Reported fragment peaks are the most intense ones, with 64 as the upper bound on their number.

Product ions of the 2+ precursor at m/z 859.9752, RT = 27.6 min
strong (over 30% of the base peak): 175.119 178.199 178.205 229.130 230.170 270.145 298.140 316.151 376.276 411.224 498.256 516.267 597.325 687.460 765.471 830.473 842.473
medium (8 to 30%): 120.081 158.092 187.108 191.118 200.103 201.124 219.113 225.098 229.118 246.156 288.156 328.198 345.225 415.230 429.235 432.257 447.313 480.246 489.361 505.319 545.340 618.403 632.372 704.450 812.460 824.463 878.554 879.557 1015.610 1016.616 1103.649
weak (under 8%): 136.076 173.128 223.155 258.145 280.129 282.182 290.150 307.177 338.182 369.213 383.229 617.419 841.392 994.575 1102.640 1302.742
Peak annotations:
mz,ion
376.28,y1
765.47,y4
230.17,cleaved tag
505.32,y2
879.56,y5 iso1
878.55,y5
219.11,b2
618.40,y3
191.12,a2
120.08,F immonium
824.46,y12++
1015.61,y6
290.15,b3
1102.64,y7
841.39,b8
Best match: AFAQAQSHIFIEK(+229.16)
Probability: 99%
PTMs: a TMT 6/10/11-plex tag on K13
Share of listed intensity explained: 20%
Backbone bonds with an ion: 10 of 12
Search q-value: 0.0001
From protein: Pregnancy zone protein (Pzp, Q61838)
Organism: Mus musculus
Order not shown by the fragments: Q4-Q6

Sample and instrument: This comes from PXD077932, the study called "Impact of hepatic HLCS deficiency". The sample analysed here came from Mus musculus. Sample details: run type: fraction series; material: liver; genotype: Hlcs floxed; time: 24 h fasted; tmt mix: eGFP-injected control and iCre-injected Hlcs liver knockout; fraction: 1. Protein digestion was performed with trypsin. Run on Orbitrap Fusion Lumos, fragmented with HCD.